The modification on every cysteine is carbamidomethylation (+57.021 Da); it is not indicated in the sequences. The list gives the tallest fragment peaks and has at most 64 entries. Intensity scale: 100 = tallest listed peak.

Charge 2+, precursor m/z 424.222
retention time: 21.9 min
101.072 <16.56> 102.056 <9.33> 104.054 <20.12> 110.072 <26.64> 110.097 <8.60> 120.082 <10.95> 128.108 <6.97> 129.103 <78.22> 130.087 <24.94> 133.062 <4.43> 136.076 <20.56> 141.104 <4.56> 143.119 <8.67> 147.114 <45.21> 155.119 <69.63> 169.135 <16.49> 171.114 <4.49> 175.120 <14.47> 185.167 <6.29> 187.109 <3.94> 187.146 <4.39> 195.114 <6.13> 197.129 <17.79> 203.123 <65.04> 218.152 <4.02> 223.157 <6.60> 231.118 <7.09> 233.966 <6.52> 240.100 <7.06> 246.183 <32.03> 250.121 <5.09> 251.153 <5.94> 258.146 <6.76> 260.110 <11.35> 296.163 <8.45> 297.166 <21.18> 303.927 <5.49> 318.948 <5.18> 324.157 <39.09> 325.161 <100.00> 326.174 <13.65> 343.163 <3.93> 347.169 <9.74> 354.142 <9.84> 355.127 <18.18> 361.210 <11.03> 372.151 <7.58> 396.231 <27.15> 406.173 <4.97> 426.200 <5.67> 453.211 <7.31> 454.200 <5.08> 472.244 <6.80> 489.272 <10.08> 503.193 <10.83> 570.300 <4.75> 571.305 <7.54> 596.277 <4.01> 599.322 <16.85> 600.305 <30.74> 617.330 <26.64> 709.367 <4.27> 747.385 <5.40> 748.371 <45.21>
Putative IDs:
#1 VMQQDVK (prob. 99%)
Molecular formula: C35H62N10O12S
Monoisotopic mass: 846.4269 Da
Share of listed intensity explained: 43%
Bond coverage: 6 of 6
Precursor neutral mass: 846.429 Da
Order not fixed by the main ion series: none
Peak identities: 101.07 imm(Q) | 104.05 imm(M) | 129.10 y1-H2O | 130.09 y1-NH3 | 147.11 y1 | 203.12 a2 | 231.12 b2 | 246.18 y2 | 343.16 QDV internal | 361.21 y3 | 372.15 QQD internal | 472.24 y4-NH3 | 489.27 y4 | 503.19 MQQD internal | 599.32 y5-H2O | 600.31 y5-NH3 | 617.33 y5 | 748.37 y6

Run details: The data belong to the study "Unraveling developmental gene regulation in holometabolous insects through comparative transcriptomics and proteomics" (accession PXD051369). Species: Bombyx mori. The sample: material: whole animal; time: egg, freshly laid (white); stage: egg. Enzymatic digestion was performed using trypsin. Instrument: Orbitrap Exploris 480 (fragmentation by HCD).